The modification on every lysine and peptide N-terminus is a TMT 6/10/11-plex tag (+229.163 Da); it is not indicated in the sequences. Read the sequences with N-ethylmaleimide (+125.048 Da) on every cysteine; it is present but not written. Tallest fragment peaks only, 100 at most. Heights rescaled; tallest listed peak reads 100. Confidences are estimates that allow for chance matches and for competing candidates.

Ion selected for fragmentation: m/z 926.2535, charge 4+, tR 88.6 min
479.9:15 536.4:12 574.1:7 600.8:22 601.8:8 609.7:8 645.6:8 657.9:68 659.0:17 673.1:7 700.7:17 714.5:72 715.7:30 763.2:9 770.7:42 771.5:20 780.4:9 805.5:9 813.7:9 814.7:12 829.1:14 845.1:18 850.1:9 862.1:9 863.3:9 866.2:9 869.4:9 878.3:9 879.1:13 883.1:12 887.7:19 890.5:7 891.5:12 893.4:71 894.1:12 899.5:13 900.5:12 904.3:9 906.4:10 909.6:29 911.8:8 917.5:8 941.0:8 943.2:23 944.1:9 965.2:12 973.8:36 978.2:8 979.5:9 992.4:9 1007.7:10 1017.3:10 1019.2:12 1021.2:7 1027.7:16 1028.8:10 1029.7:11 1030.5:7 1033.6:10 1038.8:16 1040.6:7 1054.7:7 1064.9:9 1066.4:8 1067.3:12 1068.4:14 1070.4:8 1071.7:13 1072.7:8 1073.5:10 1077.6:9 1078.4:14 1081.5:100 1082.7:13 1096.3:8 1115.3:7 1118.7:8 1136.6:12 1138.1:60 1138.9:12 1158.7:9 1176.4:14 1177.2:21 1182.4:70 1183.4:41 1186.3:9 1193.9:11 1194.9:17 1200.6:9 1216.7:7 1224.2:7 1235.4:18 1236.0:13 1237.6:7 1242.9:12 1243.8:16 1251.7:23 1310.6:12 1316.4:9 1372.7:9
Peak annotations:
  479.9 b4++
  536.4 b5++
  574.1 y7++
  609.7 y8++
  657.9 b7++
  714.5 b8++
  814.7 b10++
  845.1 y12++
  904.3 y5
  909.6 y13++
  943.2 b12++
  973.8 y14++
  1007.7 b13++
  1033.6 y6
  1054.7 b5-NH3
  1071.7 b5
  1072.7 b5 M+1
  1081.5 y16++
  1115.3 y24+++
  1136.6 b15++
  1138.1 y17++
  1194.9 y18++
  1200.6 b6 or y8-NH3
  1251.7 y19++
  1316.4 y20++
  1372.7 y21++
What it could be:
1) EIKELENLLSQEEEENVALEEENKR	0.99
Monoisotopic mass: 3700.9616 Da; Backbone bonds with an ion: 16 of 24; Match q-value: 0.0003; Source protein: Golgb1 protein (Golgb1, B2RWW2); Order not shown by the fragments: I2-E4, N16-V17, E21-R25

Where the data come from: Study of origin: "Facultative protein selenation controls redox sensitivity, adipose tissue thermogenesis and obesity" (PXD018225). Species: Mus musculus. Enzymatic digestion was performed using trypsin. Data were collected with CID fragmentation on LTQ Orbitrap Velos. Expect fragment mass errors of up to 0.5 m/z.